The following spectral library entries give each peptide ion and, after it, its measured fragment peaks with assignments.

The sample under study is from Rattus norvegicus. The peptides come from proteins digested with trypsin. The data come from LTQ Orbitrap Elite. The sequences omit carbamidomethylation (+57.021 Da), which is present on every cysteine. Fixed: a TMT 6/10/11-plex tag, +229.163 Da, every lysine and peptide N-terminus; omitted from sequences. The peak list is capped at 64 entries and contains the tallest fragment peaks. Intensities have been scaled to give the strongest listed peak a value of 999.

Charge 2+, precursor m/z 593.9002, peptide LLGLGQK
(101.07 | 102)[Q immonium] (102.05 | 48) (110.07 | 99) (116.07 | 42) (120.08 | 58) (136.08 | 64) (156.08 | 45) (158.09 | 91) (173.15 | 50) (175.12 | 263)
(175.16 | 42) (176.16 | 49) (186.15 | 46) (188.16 | 41) (201.09 | 49) (229.17 | 36) (230.17 | 999)[tag ion] (248.18 | 53) (255.14 | 72) (272.17 | 32)
(273.21 | 53) (288.20 | 162) (315.26 | 203)[a1] (343.25 | 412)[b1] (345.20 | 64) (376.28 | 222)[y1] (418.25 | 49) (428.35 | 41)[a2] (429.09 | 36) (430.25 | 93)
(446.25 | 69) (446.27 | 38) (456.34 | 173)[b2] (501.29 | 74) (504.33 | 70)[y2] (506.27 | 36) (513.36 | 180)[b3] (545.28 | 34) (559.33 | 98) (561.36 | 204)[y3]
(565.32 | 35) (598.45 | 46)[a4] (620.37 | 34) (626.44 | 131)[b4] (630.33 | 176) (643.40 | 57) (672.41 | 127) (674.44 | 57)[y4] (683.47 | 61)[b5] (701.37 | 81)
(731.46 | 279)[y5] (785.50 | 100) (811.52 | 88)[b6] (828.53 | 66) (829.44 | 39) (829.54 | 68) (844.55 | 220)[y6] (877.45 | 35) (913.57 | 41) (957.64 | 69)
(1013.67 | 33) (1028.68 | 178) (1029.68 | 248) (1031.69 | 247)
Confidence: 0.99

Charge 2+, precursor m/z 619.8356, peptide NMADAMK
(110.07 | 15) (120.08 | 17) (158.14 | 26) (173.15 | 61) (175.12 | 47) (176.16 | 108) (186.15 | 49) (188.16 | 74) (229.17 | 33) (230.17 | 999)[tag ion]
(247.20 | 32) (248.18 | 35) (273.21 | 37) (294.16 | 18) (313.24 | 21) (316.22 | 119)[a1] (330.27 | 25) (331.22 | 18) (343.21 | 19) (344.21 | 420)[b1]
(359.21 | 25) (376.28 | 375)[y1] (444.32 | 27) (447.26 | 155)[a2] (475.25 | 242)[b2] (501.32 | 19) (507.32 | 178)[y2] (518.30 | 44)[a3] (546.29 | 132)[b3] (563.32 | 21)
(577.35 | 24) (578.35 | 514)[y3] (586.38 | 24) (586.84 | 33) (587.37 | 107) (587.82 | 25) (588.34 | 52) (589.34 | 32) (610.83 | 43)[prec-H2O++] (611.32 | 122)[prec-NH3++]
(644.29 | 24)[b4-NH3] (660.31 | 18) (661.32 | 633)[b4] (693.38 | 171)[y4] (704.36 | 33)[a5] (732.35 | 261)[b5] (764.42 | 210)[y5] (819.49 | 20) (835.40 | 36)[a6] (851.41 | 19)
(863.39 | 128)[b6] (881.40 | 72) (895.46 | 143)[y6] (905.44 | 23) (992.47 | 28) (1009.50 | 140) (1016.61 | 17) (1017.56 | 16) (1063.52 | 68) (1066.52 | 61)
(1079.56 | 19) (1080.54 | 360) (1081.54 | 506) (1083.55 | 544)
Confidence: 0.99

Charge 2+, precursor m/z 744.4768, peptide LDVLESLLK
(102.05 | 116)[E immonium] (102.09 | 118) (102.14 | 114) (102.14 | 109) (102.16 | 121) (110.07 | 312) (120.08 | 450) (136.08 | 219) (138.09 | 297) (149.05 | 123)
(164.11 | 121) (175.12 | 202) (179.12 | 332) (190.12 | 222) (230.17 | 999)[tag ion] (315.26 | 172)[a1] (338.22 | 210) (343.26 | 224)[b1] (351.22 | 380) (365.73 | 162)
(376.28 | 516)[y1] (389.31 | 163) (419.77 | 192) (429.09 | 460) (458.28 | 754)[b2] (489.36 | 221)[y2] (495.05 | 168) (557.35 | 192)[b3] (670.44 | 247)[b4] (689.48 | 192)[y4]
(701.46 | 229) (717.86 | 159) (726.37 | 185) (886.52 | 238)[b6] (922.20 | 173) (927.61 | 347) (952.77 | 223) (971.61 | 172) (984.93 | 182) (1034.79 | 221)
(1120.76 | 188) (1121.00 | 207) (1137.85 | 202) (1172.23 | 194) (1175.71 | 289) (1178.49 | 215) (1193.29 | 171) (1207.80 | 224) (1214.07 | 176) (1214.19 | 200)
(1329.85 | 219) (1331.85 | 197) (1332.86 | 392)
Confidence: 0.99

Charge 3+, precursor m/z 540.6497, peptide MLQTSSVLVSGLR
(101.07 | 192)[Q immonium] (102.06 | 156) (120.08 | 568) (136.08 | 167) (143.12 | 117) (158.09 | 180)[y1-NH3] (159.11 | 183) (175.12 | 697)[y1] (185.16 | 183)[internal-VL-CO] (213.16 | 117)[internal-VL]
(230.17 | 812)[tag ion] (248.18 | 110) (301.06 | 143) (312.17 | 167) (328.20 | 143)[y3-NH3] (329.19 | 107) (343.20 | 151) (343.26 | 126) (345.23 | 192)[y3] (352.21 | 112)
(356.19 | 109) (361.21 | 401)[b1] (376.28 | 526) (377.71 | 149) (412.22 | 131) (415.23 | 112)[y4-NH3] (429.09 | 227) (432.26 | 675)[y4] (443.27 | 186) (446.30 | 120)[a2]
(457.27 | 141) (474.29 | 900)[b2] (476.26 | 506) (491.33 | 205) (501.33 | 115) (514.31 | 128) (523.34 | 266) (531.33 | 999)[y5] (594.38 | 289) (602.35 | 642)[b3]
(603.36 | 134) (605.35 | 854) (644.41 | 928)[y6] (685.40 | 183)[b4-H2O] (703.41 | 184) (731.93 | 236) (732.45 | 125) (733.45 | 153) (743.49 | 182) (752.43 | 234)
(772.43 | 139)[b5-H2O] (783.43 | 163) (790.45 | 138) (830.51 | 407)[y8] (849.49 | 135) (859.45 | 467)[b6-H2O] (860.47 | 136) (877.47 | 437)[b6] (917.56 | 111) (922.49 | 115)
(923.49 | 160) (925.50 | 110) (926.50 | 159) (976.53 | 244)[b7]
Confidence: 0.99

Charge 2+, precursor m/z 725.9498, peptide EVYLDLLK
(102.06 | 169)[E immonium] (110.07 | 102) (120.08 | 165) (136.08 | 225)[Y immonium] (171.05 | 165) (181.10 | 275) (188.16 | 162) (198.68 | 97) (203.52 | 121) (230.17 | 999)
(291.05 | 163) (331.22 | 104)[a1] (359.21 | 505)[b1] (376.28 | 872)[y1] (429.09 | 301) (458.28 | 366)[b2] (471.14 | 181) (489.36 | 220)[y2] (539.35 | 265) (602.45 | 296)[y3]
(621.35 | 201)[b3] (686.42 | 310) (716.43 | 180)[b4-H2O] (717.48 | 108)[y4] (748.45 | 141) (849.47 | 208)[b5] (962.55 | 235)[b6] (993.64 | 178)[y6] (1092.71 | 157)[y7] (1219.73 | 125)
(1268.03 | 136) (1292.79 | 148) (1293.80 | 224) (1295.81 | 166)
Confidence: 0.99